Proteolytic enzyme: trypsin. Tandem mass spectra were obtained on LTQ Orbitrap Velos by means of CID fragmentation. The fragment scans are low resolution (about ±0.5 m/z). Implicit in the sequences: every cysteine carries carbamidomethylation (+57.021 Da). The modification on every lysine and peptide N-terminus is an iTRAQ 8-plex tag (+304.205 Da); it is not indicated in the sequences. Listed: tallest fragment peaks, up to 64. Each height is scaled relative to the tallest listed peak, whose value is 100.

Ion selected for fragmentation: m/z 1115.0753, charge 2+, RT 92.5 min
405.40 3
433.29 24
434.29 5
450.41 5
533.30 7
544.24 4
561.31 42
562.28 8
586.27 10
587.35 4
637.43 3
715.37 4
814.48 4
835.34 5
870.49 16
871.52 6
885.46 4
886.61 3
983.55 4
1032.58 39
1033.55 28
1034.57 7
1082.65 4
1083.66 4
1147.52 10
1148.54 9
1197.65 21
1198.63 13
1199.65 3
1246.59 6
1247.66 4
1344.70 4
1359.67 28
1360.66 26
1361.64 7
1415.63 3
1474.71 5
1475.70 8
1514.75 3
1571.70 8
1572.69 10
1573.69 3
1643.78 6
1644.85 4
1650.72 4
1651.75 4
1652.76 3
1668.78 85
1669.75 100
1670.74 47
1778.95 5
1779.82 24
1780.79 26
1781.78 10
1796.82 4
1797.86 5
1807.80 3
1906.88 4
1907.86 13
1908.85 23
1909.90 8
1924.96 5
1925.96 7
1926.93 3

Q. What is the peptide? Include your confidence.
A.
#1 QQPPDLVDFAVEYFTR (prob. 99%)

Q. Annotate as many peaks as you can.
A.
y4 586.27
y5 715.37
y6 814.48
y7 885.46
y8 1032.58
y9 1147.52
y10 1246.59
y11 1359.67
y12 1474.71
y13 1571.70
y14 1668.78
y15 1796.82
b1 433.29
b2 561.31
b5 870.49
b6 983.55
b7 1082.65
b8 1197.65
b9 1344.70
b10 1415.63
b11 1514.75
b12 1643.78
y14-H2O 1650.72
y14-NH3 1651.75
y15-NH3 1779.82
b2-NH3 544.24
a2 533.30
a14 1925.96
b1 isotope 434.29
b2 isotope 562.28
y4 isotope 587.35
b5 isotope 871.52
y7 isotope 886.61
y8 isotope 1033.55
b7 isotope 1083.66
y9 isotope 1148.54
b8 isotope 1198.63
y10 isotope 1247.66
y11 isotope 1360.66
y13 isotope 1572.69
b12 isotope 1644.85
y14-NH3 isotope 1652.76
y14 isotope 1669.75
y15-NH3 isotope 1780.79
y15 isotope 1797.86